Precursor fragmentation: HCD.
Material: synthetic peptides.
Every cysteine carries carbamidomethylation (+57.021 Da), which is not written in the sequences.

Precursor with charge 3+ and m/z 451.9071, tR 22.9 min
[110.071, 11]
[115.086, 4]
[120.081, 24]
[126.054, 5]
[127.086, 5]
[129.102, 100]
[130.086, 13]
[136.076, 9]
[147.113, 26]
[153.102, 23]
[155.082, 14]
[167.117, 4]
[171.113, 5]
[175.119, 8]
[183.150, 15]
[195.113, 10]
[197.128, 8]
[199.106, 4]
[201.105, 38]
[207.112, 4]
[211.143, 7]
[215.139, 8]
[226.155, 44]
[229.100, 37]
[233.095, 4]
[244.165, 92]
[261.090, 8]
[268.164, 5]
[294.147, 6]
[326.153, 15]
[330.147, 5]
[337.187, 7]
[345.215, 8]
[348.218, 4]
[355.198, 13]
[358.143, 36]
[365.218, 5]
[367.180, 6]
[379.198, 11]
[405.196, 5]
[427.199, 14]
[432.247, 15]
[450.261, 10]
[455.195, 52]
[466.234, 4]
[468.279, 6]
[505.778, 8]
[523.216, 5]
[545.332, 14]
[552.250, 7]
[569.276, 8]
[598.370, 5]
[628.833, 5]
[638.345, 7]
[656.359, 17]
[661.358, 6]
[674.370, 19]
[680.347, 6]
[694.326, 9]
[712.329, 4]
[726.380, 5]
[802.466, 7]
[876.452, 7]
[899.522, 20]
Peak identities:
m/z 147.113: y1 +K
m/z 244.165: y2 +P
m/z 345.215: y3 +T
m/z 432.247: y4 +S
m/z 545.332: y5 +I
m/z 674.370: y6 +E
m/z 802.466: y7 +K
m/z 899.522: y8 +P
m/z 450.261: y8^2
m/z 628.833: y11^2 +PME
m/z 195.113: b2 +PP
m/z 326.153: b3 +M
m/z 455.195: b4 +E
m/z 552.250: b5 +P
m/z 680.347: b6 +K
m/z 405.196: b7^2 +E
m/z 129.102: y1-H2O
m/z 130.086: y1-NH3
m/z 226.155: y2-H2O
m/z 656.359: y6-H2O
m/z 505.778: y9-H2O^2
m/z 167.117: a2
m/z 427.199: a4
m/z 337.187: internal EPK-H2O
m/z 355.198: internal EPK
m/z 358.143: internal PME
m/z 468.279: internal PKEI
m/z 712.329: internal PMEPKE
Putative IDs: {"PPMEPKEISTPK": "very strong, 99%"}
Monoisotopic mass: 1352.7010 Da; Precursor mass error: -1.1 ppm; Matched intensity: 63%; Bonds covered: 11 of 11; Precursor neutral mass: 1352.699 Da; Residues the ladder does not order: none